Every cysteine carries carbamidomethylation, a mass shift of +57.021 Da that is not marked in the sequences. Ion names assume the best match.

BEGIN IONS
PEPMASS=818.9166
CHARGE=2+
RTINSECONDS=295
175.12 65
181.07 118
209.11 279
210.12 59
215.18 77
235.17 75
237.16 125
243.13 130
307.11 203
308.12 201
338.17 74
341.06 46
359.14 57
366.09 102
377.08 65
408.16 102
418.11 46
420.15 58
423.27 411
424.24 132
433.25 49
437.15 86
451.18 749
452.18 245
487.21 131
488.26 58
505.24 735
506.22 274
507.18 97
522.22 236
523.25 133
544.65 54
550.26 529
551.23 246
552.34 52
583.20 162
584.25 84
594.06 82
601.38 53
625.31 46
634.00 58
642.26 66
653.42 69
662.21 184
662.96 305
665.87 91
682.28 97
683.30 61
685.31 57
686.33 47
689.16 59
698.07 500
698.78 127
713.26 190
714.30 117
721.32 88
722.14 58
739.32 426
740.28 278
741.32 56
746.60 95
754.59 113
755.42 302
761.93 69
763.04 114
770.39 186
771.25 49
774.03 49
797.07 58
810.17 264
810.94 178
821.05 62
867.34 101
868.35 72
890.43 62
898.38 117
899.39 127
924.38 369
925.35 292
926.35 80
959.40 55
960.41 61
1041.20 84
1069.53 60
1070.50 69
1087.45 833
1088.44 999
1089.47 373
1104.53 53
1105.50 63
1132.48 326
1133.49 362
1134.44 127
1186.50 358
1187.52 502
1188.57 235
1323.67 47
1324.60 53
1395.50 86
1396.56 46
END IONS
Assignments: 307.11 y2; 408.16 y3; 505.24 y4; 642.26 y5; 739.32 y6; 867.34 y7; 924.38 y8; 1087.45 y9; 1186.50 y10; 1323.67 y11; 662.21 y11²⁺; 698.07 y12²⁺; 243.13 b2; 451.18 b4; 550.26 b5; 713.26 b6; 770.39 b7; 898.38 b8; 1132.48 b10; 665.87 b12²⁺; 487.21 y4-H2O; 625.31 y5-NH3; 721.32 y6-H2O; 1069.53 y9-H2O; 1070.50 y9-NH3; 433.25 b4-H2O; 215.18 a2; 522.22 a5; 685.31 a6; 1104.53 a10; 810.17 precursor-H2O²⁺; 452.18 b4 M+1; 506.22 y4 M+1; 551.23 b5 M+1; 771.25 b7 M+1; 868.35 y7 M+1
First choice: IEAHVYGKPHPTCK - 99%
Elemental formula: C73H113N21O20S
Calculated mass: 1635.8191 Da
Precursor error: -0.3 ppm
Explained intensity: 49%
Bond coverage: 11 of 13
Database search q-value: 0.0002
From protein: Titin (TTN, Q8WZ42)
Organism: Homo sapiens

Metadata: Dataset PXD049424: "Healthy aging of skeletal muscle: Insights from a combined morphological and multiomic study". Species of origin: Homo sapiens. Sample conditions: material: skeletal muscle biopsy; clinical group: healthy (no neuromuscular disorder); extract: whole tissue protein lysate, tryptic digest. Peptides were produced with trypsin as the protease. Instrument: Orbitrap Fusion Lumos, HCD. The fragment scans are low resolution (about ±0.5 m/z).